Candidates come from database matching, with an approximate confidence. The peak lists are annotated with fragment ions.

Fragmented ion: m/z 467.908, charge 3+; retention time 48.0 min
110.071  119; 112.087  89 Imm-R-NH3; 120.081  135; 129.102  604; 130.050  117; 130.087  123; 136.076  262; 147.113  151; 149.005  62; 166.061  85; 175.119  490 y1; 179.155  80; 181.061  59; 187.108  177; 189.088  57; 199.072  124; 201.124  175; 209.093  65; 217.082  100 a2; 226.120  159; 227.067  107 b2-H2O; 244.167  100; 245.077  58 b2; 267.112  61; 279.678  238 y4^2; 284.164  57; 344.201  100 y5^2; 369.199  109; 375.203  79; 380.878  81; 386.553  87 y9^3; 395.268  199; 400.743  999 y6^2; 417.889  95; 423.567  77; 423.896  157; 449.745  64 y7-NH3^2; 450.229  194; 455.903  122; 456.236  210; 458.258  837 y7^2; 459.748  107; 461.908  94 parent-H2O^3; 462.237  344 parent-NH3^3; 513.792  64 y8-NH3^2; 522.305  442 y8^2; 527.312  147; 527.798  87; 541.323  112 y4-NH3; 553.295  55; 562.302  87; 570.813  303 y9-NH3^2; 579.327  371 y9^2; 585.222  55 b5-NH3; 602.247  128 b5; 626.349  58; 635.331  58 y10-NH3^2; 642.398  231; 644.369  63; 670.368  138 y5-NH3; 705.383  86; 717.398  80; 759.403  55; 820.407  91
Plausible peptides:
* (fo)-SENKDIENLRR (prob. 75%)
* S(fo)ENKDIENLRR (prob. 10%)
Too few site-determining ions to place the modification firmly.
Protein match: Kinectin (KTN1, Q86UP2)
Location: 1194-1204
Species: Homo sapiens

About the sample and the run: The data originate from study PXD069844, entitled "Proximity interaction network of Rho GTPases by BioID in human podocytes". The specimen is from Homo sapiens. BioID proximity labelling in immortalized human podocytes with BirA-tagged RhoA, Rac1 and Cdc42 baits. Baits cover wild-type, nucleotide-free and constitutively active forms to map interactors of each nucleotide state. Sample conditions: material: immortalized podocytes, streptavidin pulldown; treatment: BioID bait Cdc42; genotype: wild type. The protease here was trypsin. Acquired on Orbitrap Fusion.